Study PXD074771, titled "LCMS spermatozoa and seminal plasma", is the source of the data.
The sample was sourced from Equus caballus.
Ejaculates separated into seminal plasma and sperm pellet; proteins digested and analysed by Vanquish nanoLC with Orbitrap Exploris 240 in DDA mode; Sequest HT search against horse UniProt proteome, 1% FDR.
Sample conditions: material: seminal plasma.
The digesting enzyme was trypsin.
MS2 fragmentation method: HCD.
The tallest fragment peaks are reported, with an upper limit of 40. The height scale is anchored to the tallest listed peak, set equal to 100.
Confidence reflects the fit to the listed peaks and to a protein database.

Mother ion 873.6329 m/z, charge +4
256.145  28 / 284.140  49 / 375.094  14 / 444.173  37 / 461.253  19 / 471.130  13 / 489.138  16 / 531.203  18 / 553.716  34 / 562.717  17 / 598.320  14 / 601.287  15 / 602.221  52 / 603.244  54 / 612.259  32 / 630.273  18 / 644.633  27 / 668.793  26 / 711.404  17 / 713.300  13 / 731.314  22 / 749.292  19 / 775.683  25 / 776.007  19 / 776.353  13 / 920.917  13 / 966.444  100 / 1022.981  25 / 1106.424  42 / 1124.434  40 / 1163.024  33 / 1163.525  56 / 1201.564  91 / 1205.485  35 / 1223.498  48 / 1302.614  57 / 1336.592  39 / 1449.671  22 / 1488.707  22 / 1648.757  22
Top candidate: [+27.9949]-C[+57.0215]GENLFMSSIPNSWSDAIQNWHDEVHDFK (0.35)
Fragment assignments:
y15²⁺ 920.917
y19²⁺ 1163.024
y19³⁺ 775.683
b3 375.094
b4 489.138
b5 602.221
b6 749.292
b4-H2O 471.130
y19²⁺ iso1 1163.525